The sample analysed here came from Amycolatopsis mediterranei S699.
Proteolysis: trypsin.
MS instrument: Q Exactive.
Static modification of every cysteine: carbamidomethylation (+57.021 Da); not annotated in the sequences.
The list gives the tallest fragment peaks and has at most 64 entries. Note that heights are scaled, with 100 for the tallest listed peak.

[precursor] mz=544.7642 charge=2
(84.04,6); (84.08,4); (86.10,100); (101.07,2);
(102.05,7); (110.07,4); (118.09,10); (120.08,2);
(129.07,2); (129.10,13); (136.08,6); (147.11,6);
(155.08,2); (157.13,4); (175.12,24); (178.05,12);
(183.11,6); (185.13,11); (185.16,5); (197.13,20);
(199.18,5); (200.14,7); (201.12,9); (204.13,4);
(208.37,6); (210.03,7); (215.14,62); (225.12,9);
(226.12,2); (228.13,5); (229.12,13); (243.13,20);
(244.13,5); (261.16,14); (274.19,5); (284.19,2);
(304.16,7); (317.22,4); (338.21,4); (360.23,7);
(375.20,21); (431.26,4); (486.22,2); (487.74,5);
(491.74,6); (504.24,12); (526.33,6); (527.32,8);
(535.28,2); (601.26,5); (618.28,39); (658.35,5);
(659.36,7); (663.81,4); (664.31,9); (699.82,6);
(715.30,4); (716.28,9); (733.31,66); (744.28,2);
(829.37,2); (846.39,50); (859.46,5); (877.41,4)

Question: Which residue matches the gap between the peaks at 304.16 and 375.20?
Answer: The residue matching the gap of 71.04 is alanine (A), residue mass 71.04.

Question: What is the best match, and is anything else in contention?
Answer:
- ELLDNEAER, probability 0.99

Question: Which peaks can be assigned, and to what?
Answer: 175.12: y1, 304.16: y2, 375.20: y3, 504.24: y4, 618.28: y5, 733.31: y6, 846.39: y7, 243.13: b2, 486.22: y4-H2O, 601.26: y5-NH3, 715.30: y6-H2O, 716.28: y6-NH3, 829.37: y7-NH3, 225.12: b2-H2O, 338.21: b3-H2O, 102.05: a1, 215.14: a2, 201.12: int. LD-CO, 229.12: int. LD, 84.04: imm E-H2O, 86.10: imm L/I

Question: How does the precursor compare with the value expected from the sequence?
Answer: m/z calculated: 544.7646. Resulting error: -0.7 ppm.